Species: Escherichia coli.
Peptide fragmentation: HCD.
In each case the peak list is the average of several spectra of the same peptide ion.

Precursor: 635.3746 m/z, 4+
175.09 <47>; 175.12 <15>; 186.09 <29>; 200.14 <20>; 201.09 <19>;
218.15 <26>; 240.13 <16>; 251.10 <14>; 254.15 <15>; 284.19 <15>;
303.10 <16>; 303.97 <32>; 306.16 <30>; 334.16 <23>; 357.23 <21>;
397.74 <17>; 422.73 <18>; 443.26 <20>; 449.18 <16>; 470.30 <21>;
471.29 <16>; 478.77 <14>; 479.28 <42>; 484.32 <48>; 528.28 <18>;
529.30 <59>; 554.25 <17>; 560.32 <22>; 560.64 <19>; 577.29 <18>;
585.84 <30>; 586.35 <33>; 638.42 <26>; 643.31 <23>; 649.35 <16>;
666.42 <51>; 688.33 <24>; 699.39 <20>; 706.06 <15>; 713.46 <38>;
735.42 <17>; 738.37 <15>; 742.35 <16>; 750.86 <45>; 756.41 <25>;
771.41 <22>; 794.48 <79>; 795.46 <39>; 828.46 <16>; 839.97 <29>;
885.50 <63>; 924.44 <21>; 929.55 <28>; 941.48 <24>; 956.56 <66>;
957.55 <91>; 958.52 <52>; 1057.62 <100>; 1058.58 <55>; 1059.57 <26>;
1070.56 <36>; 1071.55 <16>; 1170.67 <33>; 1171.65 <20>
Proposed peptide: SLRIPVQYLANLLTAGDTKPVLR (high, 99%)
Formula: C115H196N32O32; Explained intensity: 52%; Backbone bonds with an ion: 15 of 22; Species: Escherichia coli; Stretches of unproven order: S1-R3, L9-A10, N11-L12, T18-K19, P20-L22
Peak annotations:
- y1 +R, 175.12
- y4 +PVL, 484.32
- y6 +TK, 713.46
- y7 +D, 828.46
- y8 +G, 885.50
- y8²⁺, 443.26
- y9 +A, 956.56
- y9²⁺, 478.77
- y10 +T, 1057.62
- y10²⁺, 529.30
- y11 +L, 1170.67
- y11²⁺, 585.84
- y13²⁺ +NL, 699.39
- b3 +SLR, 357.23
- b4 +I, 470.30
- b5²⁺ +P, 284.19
- b6 +V, 666.42
- b7 +Q, 794.48
- b7²⁺, 397.74
- b8 +Y, 957.55
- b8²⁺, 479.28
- a6, 638.42
- a8, 929.55
- int(AN), 186.09
- y11²⁺ 13C, 586.35
- y11 13C, 1171.65